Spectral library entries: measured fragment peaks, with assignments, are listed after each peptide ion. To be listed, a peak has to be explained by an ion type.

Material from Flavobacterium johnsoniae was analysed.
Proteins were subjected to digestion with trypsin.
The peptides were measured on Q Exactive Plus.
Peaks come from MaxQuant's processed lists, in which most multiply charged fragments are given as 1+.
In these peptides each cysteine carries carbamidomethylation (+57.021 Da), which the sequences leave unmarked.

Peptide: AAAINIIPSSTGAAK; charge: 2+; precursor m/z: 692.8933
115.087	29	a2
129.102	70	y1-H2O
130.086	24	y1-NH3
143.081	112	b2
147.112	27	y1
157.134	71	AI-CO internal
185.128	41	AI internal
200.138	48	y2-H2O
214.118	296	b3
228.134	113	IN internal
299.174	59	AIN internal
299.207	66	a4
327.204	39	b4
341.218	80	INI internal
412.255	28	AINI internal
424.217	103	b5-NH3
441.245	114	b5
537.303	44	b6-NH3
554.328	137	b6
718.372	999	y8
831.458	423	y9
944.531	117	y10
1058.584	299	y11
Match confidence: 99%